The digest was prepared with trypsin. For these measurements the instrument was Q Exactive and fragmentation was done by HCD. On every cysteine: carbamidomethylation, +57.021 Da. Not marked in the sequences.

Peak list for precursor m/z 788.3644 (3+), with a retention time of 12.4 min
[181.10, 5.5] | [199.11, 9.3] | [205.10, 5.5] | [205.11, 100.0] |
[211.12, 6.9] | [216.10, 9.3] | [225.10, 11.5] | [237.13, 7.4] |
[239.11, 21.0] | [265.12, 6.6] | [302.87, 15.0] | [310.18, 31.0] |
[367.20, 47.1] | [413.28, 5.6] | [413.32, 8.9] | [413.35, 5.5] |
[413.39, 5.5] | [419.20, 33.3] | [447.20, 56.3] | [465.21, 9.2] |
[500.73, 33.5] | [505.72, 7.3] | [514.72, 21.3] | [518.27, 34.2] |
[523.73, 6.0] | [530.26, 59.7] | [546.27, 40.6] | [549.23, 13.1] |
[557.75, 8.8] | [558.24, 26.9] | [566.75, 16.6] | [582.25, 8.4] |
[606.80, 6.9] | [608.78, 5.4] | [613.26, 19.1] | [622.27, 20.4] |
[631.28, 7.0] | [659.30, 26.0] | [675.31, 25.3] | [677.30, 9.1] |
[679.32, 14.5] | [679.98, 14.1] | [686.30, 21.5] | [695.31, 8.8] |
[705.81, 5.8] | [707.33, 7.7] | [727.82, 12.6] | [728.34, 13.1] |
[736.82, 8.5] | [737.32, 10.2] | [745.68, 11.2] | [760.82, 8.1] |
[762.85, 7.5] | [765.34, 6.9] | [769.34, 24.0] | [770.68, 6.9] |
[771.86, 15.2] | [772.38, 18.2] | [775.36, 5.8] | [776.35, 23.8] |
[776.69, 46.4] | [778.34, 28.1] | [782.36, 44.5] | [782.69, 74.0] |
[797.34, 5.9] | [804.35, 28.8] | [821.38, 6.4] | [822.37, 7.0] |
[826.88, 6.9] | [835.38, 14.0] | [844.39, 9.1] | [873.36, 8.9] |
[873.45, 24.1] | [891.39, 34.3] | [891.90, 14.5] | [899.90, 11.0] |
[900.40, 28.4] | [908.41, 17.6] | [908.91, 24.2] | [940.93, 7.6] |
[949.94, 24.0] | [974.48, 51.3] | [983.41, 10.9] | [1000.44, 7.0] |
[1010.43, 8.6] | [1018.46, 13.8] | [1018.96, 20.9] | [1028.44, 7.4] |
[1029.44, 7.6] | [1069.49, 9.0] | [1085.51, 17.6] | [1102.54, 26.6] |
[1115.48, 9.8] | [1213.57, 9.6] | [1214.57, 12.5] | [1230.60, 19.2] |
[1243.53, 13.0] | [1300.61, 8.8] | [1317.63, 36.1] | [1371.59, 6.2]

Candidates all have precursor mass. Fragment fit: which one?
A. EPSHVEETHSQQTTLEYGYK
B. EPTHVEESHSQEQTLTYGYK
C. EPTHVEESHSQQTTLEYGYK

Answer C: EPTHVEESHSQQTTLEYGYK.

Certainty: 99%
Peak identities: a2 = 199.11 | TH-CO internal = 211.12 | SQ internal = 216.10 | SH internal = 225.10 | HV internal = 237.13 | TH internal = 239.11 | y2 = 310.18 | y3 = 367.20 | b4-H2O = 447.20 | b4 = 465.21 | b9-H2O++ = 514.72 | b9++ = 523.73 | y4 = 530.26 | b5-H2O = 546.27 | b10-H2O++ = 558.24 | y10-H2O++ = 606.80 | b11-H2O++ = 622.27 | b11++ = 631.28 | y5 = 659.30 | b6-H2O = 675.31 | y17+++ = 679.32 | b12-H2O++ = 686.30 | b12++ = 695.31 | b13-H2O++ = 736.82 | b13-NH3++ = 737.32 | y13-NH3++ = 762.85 | y6 = 772.38 | precursor-H2O+++ = 782.36 | precursor-NH3+++ = 782.69 | b7-H2O = 804.35 | b7 = 822.37 | y14-H2O++ = 826.88 | b15-NH3++ = 844.39 | b8-H2O = 891.39 | y15-NH3++ = 891.90 | y15++ = 900.40 | b16-H2O++ = 908.41 | b16-NH3++ = 908.91 | y16-H2O++ = 940.93 | y16++ = 949.94 | y8 = 974.48 | y17++ = 1018.46 | y17++ M+1 = 1018.96 | b9-H2O = 1028.44 | b9-H2O M+1 = 1029.44 | y9-NH3 = 1085.51 | y9 = 1102.54 | b10-H2O = 1115.48 | y10-NH3 = 1213.57 | y10-NH3 M+1 = 1214.57 | y10 = 1230.60 | b11-H2O = 1243.53 | y11-NH3 = 1300.61 | y11 = 1317.63 | b12-H2O = 1371.59